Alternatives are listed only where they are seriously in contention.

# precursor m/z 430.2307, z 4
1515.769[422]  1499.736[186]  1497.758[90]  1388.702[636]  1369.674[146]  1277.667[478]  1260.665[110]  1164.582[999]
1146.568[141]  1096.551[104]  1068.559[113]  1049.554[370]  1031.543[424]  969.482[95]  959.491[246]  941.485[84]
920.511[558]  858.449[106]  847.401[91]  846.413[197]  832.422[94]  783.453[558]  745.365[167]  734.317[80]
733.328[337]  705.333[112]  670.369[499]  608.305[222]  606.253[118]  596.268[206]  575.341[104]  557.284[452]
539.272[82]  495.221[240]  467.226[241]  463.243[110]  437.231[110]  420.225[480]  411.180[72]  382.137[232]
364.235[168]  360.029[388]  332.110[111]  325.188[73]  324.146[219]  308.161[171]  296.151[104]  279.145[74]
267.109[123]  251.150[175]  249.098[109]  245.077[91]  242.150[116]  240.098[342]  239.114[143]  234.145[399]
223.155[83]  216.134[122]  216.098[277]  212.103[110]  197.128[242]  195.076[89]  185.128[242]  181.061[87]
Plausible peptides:
1) ALQQIDEHLLHWSK (prob. 99%)
Molecular formula: C78H120N22O22
Calculated mass: 1716.8948 Da
Mass error: -0.6 ppm
Explained intensity: 63%
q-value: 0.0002
Organism: Saccharomyces cerevisiae
Precursor neutral mass: 1716.894 Da
Residues whose order the peaks leave open: A1-L2, S13-K14
Peaks accounted for: 234.145 -> y2 +SK, 420.225 -> y3 +W, 557.284 -> y4 +H, 279.145 -> y4 2+, 670.369 -> y5 +L, 783.453 -> y6 +L, 920.511 -> y7 +H, 1049.554 -> y8 +E, 1164.582 -> y9 +D, 1277.667 -> y10 +I, 185.128 -> b2 +AL, 216.134 -> y2-H2O, 539.272 -> y4-H2O, 1031.543 -> y8-H2O, 1146.568 -> y9-H2O, 1388.702 -> y11-NH3, 1515.769 -> y12-H2O, 223.155 -> internal HL-CO, 239.114 -> internal EH-CO, 242.150 -> internal LQ, 245.077 -> internal DE, 249.098 -> internal EH-H2O, 251.150 -> internal HL, 267.109 -> internal EH, 296.151 -> internal HW-CO, 324.146 -> internal HW, 364.235 -> internal HLL, 382.137 -> internal DEH, 411.180 -> internal HWS, 437.231 -> internal LHW, 495.221 -> internal IDEH

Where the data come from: organism=Saccharomyces cerevisiae. Strep-Tactin affinity pull-down eluates reduced (TCEP), alkylated (IAA), S-trap tryptic digestion, OASIS desalting; nano-LC C18 (50 cm) 90 min gradient, data-dependent HCD on Orbitrap Fusion Lumos. Sample details: material: affinity pull-down eluate. Protease: trypsin. Instrument: Orbitrap Fusion Lumos. Charge deconvolution was applied to those fragments whose charge was readable.